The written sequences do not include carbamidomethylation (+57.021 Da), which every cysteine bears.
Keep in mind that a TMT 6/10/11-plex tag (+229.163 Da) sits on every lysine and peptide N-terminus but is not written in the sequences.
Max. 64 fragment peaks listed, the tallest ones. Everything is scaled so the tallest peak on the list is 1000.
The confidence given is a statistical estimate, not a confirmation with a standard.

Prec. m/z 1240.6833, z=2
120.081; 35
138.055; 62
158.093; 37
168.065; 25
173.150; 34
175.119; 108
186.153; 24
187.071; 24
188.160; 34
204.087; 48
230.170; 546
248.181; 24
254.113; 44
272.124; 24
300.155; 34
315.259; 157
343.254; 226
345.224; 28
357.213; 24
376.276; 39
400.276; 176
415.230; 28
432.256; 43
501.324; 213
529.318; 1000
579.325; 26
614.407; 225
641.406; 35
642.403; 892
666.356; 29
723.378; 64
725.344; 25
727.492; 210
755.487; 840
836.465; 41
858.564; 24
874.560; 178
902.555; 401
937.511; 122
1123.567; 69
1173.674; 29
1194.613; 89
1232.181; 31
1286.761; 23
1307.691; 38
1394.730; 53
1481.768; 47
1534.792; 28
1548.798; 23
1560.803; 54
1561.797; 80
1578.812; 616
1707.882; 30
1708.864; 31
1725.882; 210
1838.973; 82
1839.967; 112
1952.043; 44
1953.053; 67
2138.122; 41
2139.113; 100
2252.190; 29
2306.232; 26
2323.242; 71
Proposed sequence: LGELLFPSSLAGETLGSFSGLR
Confidence in the match: secure, 99%
Runners-up: none close
Molecular formula: C110[13C]4H183N26[15N]O34
Monoisotopic mass: 2479.3525 Da
Error: -0.2 ppm
Explained intensity: 93%
Backbone bonds with an ion: 19 of 21
Interpreted peaks: imm(F) (120.081), y1-NH3 (158.093), y1 (175.119), GE internal (187.071), tag ion (230.170), PSS-H2O internal (254.113), PSS internal (272.124), GEL internal (300.155), a1 (315.259), b1 (343.254), y3 (345.224), b2 (400.276), y4-NH3 (415.230), y4 (432.256), a3 (501.324), b3 (529.318), y5 (579.325), a4 (614.407), b4 (642.403), y6 (666.356), y7 (723.378), a5 (727.492), b5 (755.487), y8 (836.465), a6 (874.560), b6 (902.555), y9 (937.511), y11 (1123.567), b9 (1173.674), y12 (1194.613), prec-NH3++ (1232.181), b10 (1286.761), y13 (1307.691), y14 (1394.730), y15 (1481.768), y16-H2O (1560.803), y16-NH3 (1561.797), y16 (1578.812), y17-H2O (1707.882), y17-NH3 (1708.864), y17 (1725.882), y18 (1838.973), y18 iso1 (1839.967), y19 (1952.043), y19 iso1 (1953.053), y21 (2138.122), y21 iso1 (2139.113), b21 (2306.232)

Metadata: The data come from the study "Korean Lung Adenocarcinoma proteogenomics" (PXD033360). The origin of the sample is Homo sapiens. The sample: material: lung tissue; clinical group: never-smoker lung adenocarcinoma without EGFR or ALK alteration; extract: tryptic peptides, high-pH reversed-phase fraction, global proteome; fraction: 1. Enzymatic digestion was performed using trypsin. MS instrument: Q Exactive | fragmentation: HCD.